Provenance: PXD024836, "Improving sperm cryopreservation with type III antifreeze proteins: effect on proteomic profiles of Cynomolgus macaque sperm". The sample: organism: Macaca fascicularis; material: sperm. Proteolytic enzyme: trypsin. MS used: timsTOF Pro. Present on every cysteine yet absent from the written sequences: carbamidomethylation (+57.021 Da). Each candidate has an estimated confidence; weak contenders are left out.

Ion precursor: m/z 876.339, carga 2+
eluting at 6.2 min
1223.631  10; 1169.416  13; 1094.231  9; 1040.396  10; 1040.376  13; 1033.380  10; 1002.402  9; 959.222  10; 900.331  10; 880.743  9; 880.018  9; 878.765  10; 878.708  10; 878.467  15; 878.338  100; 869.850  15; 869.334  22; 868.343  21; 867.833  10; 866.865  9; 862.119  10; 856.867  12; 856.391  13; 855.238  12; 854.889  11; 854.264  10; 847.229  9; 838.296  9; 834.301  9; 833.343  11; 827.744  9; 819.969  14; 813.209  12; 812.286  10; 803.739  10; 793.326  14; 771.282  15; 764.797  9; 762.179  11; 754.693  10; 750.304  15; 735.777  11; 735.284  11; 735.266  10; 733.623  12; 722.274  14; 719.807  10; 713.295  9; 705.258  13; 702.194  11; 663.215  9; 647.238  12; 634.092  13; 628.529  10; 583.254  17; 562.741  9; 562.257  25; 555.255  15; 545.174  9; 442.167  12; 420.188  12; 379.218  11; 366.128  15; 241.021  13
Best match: PNAHYESCACPASCK
Assignment confidence: 0.85
PTMs: only the fixed ones | Chemical formula: C70H106N22O25S3 | Calculated monoisotopic mass: 1750.6862 Da | Matched intensity: 16% | Cleavages seen: 7 of 14 | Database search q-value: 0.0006 | Specificity: one end was not made by the enzyme | Order not shown by the fragments: P1-A3, S7-C8, P11-K15
Explained peaks: 562.257 -> y5 | 722.274 -> y6 +C | 793.326 -> y7 +A | 1040.396 -> y9 +SC | 1169.416 -> y10 +E | 735.284 -> y12²⁺ +HY | 420.188 -> b4 | 583.254 -> b5 +Y | 705.258 -> y6-NH3 | 867.833 -> prec-NH3²⁺